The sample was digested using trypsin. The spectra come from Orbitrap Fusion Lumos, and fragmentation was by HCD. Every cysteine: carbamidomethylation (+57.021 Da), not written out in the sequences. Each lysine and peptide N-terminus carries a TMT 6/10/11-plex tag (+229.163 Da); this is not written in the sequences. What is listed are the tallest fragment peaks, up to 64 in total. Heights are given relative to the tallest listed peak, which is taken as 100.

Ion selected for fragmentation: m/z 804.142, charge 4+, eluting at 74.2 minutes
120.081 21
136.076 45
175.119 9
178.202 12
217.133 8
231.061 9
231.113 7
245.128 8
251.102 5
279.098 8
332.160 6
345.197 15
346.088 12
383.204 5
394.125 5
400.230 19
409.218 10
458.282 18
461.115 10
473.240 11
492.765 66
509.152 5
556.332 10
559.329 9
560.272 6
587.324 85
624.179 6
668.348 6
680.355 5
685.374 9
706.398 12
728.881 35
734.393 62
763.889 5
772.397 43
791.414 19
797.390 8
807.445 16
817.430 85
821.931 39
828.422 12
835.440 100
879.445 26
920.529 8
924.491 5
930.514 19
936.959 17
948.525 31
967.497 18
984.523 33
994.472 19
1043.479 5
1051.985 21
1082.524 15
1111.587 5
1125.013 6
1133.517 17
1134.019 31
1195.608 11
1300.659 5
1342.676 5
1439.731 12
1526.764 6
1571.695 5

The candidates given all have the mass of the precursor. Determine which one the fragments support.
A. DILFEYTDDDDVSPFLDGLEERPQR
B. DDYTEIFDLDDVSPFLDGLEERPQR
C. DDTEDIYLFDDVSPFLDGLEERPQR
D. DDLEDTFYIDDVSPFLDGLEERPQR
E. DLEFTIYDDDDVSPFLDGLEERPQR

Candidate E. How many b and y ions does each candidate match? 18 for A, 14 for B, 14 for C, 14 for D and 23 for E.

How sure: confident, 99%
Peak annotations: y1+ at 175.119 | y3+ at 400.230 | y4+ at 556.332 | y5+ at 685.374 | y8+ at 984.523 | y8++ at 492.765 | y11++ at 680.355 | y12++ at 728.881 | y13++ at 772.397 | y14++ at 821.931 | y15++ at 879.445 | y16++ at 936.959 | y17++ at 994.472 | y18++ at 1051.985 | y19++ at 1133.517 | b1+ at 345.197 | b2+ at 458.282 | b3+ at 587.324 | b4+ at 734.393 | b5+ at 835.440 | b6+ at 948.525 | b7+ at 1111.587 | b11+ at 1571.695 | y3-NH3+ at 383.204 | y5-NH3+ at 668.348 | y6-NH3+ at 797.390 | y8-NH3+ at 967.497 | y9-NH3+ at 1082.524 | y10-NH3+ at 1195.608 | y11-NH3+ at 1342.676 | y12-NH3+ at 1439.731 | y13-NH3+ at 1526.764 | y13-NH3++ at 763.889 | y18-NH3++ at 1043.479 | y19-NH3++ at 1125.013 | b5-H2O+ at 817.430 | b6-H2O+ at 930.514 | a3+ at 559.329 | a4+ at 706.398 | a5+ at 807.445 | a6+ at 920.529 | internal PF-CO at 217.133 | internal DD at 231.061 | internal PF at 245.128 | internal YD-CO at 251.102 | internal YD at 279.098 | internal SPF at 332.160 | internal DDD at 346.088 | internal YDD at 394.125 | internal DDDD at 461.115 | internal PFLD at 473.240 | internal YDDD at 509.152 | imm. F at 120.081 | imm. Y at 136.076 | y19++ 13C at 1134.019